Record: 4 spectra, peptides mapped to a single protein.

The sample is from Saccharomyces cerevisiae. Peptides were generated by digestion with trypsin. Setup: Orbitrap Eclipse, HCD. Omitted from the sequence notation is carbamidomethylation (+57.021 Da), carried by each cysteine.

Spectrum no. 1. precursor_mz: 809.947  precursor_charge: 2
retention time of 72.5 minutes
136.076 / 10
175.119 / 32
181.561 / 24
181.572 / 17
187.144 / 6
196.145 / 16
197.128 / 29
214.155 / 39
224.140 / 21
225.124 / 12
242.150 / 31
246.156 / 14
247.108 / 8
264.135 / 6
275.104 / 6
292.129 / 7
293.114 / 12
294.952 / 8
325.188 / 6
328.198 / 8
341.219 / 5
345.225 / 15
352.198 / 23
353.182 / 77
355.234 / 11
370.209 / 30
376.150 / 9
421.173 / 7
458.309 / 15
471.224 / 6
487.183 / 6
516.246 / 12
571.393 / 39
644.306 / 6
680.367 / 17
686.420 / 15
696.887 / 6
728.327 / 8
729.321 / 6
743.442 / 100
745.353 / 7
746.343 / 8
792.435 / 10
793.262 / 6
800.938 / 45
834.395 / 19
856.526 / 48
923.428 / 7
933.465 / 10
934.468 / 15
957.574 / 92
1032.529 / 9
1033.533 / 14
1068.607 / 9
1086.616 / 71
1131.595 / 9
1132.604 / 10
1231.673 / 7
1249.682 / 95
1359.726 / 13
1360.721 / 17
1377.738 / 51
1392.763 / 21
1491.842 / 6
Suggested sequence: QLQYETLGDILK(+42.01)R
Conf.: very strong
Ion assignments: 175.119 y1, 345.225 y2, 458.309 y3, 571.393 y4, 686.420 y5, 743.442 y6, 856.526 y7, 957.574 y8, 1086.616 y9, 1249.682 y10, 1377.738 y11, 242.150 b2, 370.209 b3, 933.465 b8, 328.198 y2-NH3, 1068.607 y9-H2O, 1231.673 y10-H2O, 1359.726 y11-H2O, 1360.721 y11-NH3, 680.367 y11-H2O(2+), 224.140 b2-H2O, 225.124 b2-NH3, 352.198 b3-H2O, 353.182 b3-NH3, 516.246 b4-NH3, 644.306 b5-H2O, 745.353 b6-H2O, 746.343 b6-NH3, 214.155 a2, 800.938 prec-H2O(2+), 264.135 int QY-CO, 275.104 int YE-H2O, 292.129 int QY, 293.114 int YE, 421.173 int QYE, 136.076 immonium Y

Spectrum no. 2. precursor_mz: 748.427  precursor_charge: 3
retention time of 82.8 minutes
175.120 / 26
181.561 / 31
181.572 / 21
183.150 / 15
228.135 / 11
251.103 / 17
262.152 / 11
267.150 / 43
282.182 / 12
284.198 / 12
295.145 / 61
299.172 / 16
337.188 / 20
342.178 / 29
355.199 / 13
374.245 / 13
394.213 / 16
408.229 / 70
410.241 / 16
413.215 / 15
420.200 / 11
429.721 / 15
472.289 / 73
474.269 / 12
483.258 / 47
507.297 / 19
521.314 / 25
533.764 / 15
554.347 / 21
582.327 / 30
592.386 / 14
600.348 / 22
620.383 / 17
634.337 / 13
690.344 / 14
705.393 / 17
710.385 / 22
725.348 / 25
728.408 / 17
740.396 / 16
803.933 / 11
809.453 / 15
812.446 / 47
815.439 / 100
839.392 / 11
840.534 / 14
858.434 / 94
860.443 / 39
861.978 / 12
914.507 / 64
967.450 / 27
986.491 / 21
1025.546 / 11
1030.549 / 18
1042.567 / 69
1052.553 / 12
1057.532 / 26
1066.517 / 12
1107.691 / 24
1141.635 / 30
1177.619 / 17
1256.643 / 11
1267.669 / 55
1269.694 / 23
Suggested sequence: FFLLVPSK(+42.01)QVQVSQQPLSR
Conf.: very strong
Ion assignments: 175.120 y1, 262.152 y2, 472.289 y4, 600.348 y5, 728.408 y6, 815.439 y7, 914.507 y8, 1042.567 y9, 1141.635 y10, 1269.694 y11, 812.446 y14(2+), 861.978 y15(2+), 295.145 b2, 408.229 b3, 521.314 b4, 620.383 b5, 228.135 y4-NH3(2+), 1025.546 y9-NH3, 803.933 y14-NH3(2+), 267.150 a2, 592.386 a5, 299.172 int K(+42.01)Q, 337.188 int PSK(+42.01)-H2O, 355.199 int PSK(+42.01), 374.245 int FLL, 483.258 int PSK(+42.01)Q, 582.327 int PSK(+42.01)QV, 710.385 int PSK(+42.01)QVQ

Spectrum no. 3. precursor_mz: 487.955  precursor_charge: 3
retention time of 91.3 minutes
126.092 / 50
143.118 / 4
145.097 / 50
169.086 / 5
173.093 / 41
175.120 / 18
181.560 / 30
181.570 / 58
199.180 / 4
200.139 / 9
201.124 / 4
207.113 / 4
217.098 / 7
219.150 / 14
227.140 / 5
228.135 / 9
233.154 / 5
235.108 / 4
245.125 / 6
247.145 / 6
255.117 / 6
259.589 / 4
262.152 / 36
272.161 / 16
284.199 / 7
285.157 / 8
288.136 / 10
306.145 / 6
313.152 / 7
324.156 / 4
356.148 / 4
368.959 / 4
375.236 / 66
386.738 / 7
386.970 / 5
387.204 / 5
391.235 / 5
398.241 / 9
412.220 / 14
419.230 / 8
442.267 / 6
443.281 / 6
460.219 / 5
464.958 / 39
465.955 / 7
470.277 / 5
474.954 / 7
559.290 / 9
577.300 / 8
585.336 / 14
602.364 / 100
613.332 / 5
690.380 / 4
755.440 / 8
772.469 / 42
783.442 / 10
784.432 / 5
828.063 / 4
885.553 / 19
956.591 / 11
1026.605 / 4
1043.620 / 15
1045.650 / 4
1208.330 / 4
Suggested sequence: TAVFSALK(+42.01)NLISR
Conf.: very strong
Ion assignments: 175.120 y1, 262.152 y2, 375.236 y3, 602.364 y5, 772.469 y6, 386.738 y6(2+), 885.553 y7, 443.281 y7(2+), 956.591 y8, 1043.620 y9, 173.093 b2, 272.161 b3, 419.230 b4, 577.300 b6, 690.380 b7, 245.125 y2-NH3, 585.336 y5-NH3, 755.440 y6-NH3, 1026.605 y9-NH3, 559.290 b6-H2O, 145.097 a2, 391.235 a4, 200.139 int NL-CO, 201.124 int IS, 207.113 int FS-CO, 217.098 int FS-H2O, 219.150 int VF-CO, 228.135 int NL, 235.108 int FS, 247.145 int VF, 284.199 int LK(+42.01), 285.157 int K(+42.01)N, 288.136 int FSA-H2O, 306.145 int FSA, 398.241 int LK(+42.01)N, 442.267 int SALK(+42.01), 126.092 immonium K(ac)-NH3, 143.118 immonium K(ac)

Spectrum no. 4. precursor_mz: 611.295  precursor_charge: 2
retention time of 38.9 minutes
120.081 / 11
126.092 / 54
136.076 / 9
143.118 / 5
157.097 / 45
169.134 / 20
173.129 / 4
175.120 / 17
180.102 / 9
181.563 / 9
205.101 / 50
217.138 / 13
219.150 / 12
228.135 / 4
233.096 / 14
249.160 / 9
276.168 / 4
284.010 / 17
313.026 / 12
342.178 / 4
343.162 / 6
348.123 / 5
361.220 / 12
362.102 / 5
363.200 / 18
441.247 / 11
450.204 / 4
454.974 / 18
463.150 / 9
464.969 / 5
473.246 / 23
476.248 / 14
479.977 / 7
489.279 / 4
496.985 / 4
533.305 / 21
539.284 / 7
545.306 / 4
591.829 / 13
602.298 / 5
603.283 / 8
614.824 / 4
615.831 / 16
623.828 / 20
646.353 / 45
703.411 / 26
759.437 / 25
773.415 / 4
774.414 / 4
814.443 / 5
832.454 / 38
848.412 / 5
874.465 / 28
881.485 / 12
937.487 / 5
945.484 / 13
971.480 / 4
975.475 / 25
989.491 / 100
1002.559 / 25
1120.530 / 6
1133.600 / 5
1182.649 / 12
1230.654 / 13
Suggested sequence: TMDDIK(+42.01)DSVR
Conf.: very strong
Ion assignments: 175.120 y1, 361.220 y3, 476.248 y4, 646.353 y5, 759.437 y6, 874.465 y7, 989.491 y8, 1120.530 y9, 233.096 b2, 348.123 b3, 463.150 b4, 971.480 y8-H2O, 205.101 a2, 362.102 int MDD, 126.092 immonium K(ac)-NH3, 143.118 immonium K(ac)

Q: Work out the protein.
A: Proteasome component ECM29 (ECM29, P38737).